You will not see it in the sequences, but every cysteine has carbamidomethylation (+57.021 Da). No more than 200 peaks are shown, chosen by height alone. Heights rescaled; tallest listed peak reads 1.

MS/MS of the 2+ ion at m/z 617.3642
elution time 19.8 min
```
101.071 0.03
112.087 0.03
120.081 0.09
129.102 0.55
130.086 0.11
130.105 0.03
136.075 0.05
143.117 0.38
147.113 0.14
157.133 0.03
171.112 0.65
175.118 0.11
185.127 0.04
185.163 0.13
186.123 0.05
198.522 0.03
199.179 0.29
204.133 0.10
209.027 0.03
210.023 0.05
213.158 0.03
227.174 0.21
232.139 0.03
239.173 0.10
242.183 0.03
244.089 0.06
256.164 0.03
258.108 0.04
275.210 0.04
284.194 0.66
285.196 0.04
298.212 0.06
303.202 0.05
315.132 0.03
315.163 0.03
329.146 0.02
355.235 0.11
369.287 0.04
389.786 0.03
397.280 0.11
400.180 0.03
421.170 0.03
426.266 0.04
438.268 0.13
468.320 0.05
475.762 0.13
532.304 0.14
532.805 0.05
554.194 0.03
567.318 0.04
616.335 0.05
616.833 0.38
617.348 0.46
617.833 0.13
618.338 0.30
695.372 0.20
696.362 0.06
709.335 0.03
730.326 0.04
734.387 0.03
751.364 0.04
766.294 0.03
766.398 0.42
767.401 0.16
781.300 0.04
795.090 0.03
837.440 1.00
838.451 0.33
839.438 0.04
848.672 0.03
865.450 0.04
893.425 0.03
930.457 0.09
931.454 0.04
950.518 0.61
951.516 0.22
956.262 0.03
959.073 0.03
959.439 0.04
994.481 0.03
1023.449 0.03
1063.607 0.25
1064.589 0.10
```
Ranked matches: {"AVIIAAGAEYKK": "high"}
Elemental formula: C57H96N14O16
Intensity explained: 66%
Bond coverage: 9 of 11
Source protein: Thioredoxin reductase (trxB, P80880)
Protein positions: 107-118
Residues the ladder does not order: A1-V2, G7-A8
Fragment ions:
  147.113 y1
  275.210 y2
  438.268 y3
  567.318 y4
  695.372 y6
  766.398 y7
  837.440 y8
  950.518 y9
  475.762 y9 2+
  1063.607 y10
  532.304 y10 2+
  171.112 b2
  284.194 b3
  397.280 b4
  468.320 b5
  129.102 y1-H2O
  130.086 y1-NH3
  143.117 a2
  157.133 int IA-CO
  185.127 int IA
  185.163 int VI-CO
  199.179 int II-CO
  213.158 int VI
  227.174 int II
  256.164 int IAA
  258.108 int GAE
  298.212 int IIA
  329.146 int AGAE
  421.170 int GAEY
  136.075 Imm-Y
  130.105 y1-H2O iso1
  285.196 b3 iso1
  532.805 y10 2+ iso1
  767.401 y7 iso1
  951.516 y9 iso1

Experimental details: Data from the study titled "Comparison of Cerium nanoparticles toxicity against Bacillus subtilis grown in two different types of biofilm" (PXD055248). The origin of the sample is Bacillus subtilis. Experimental condition: strain: NCIB3610. Proteolytic enzyme: trypsin. Run on Q Exactive.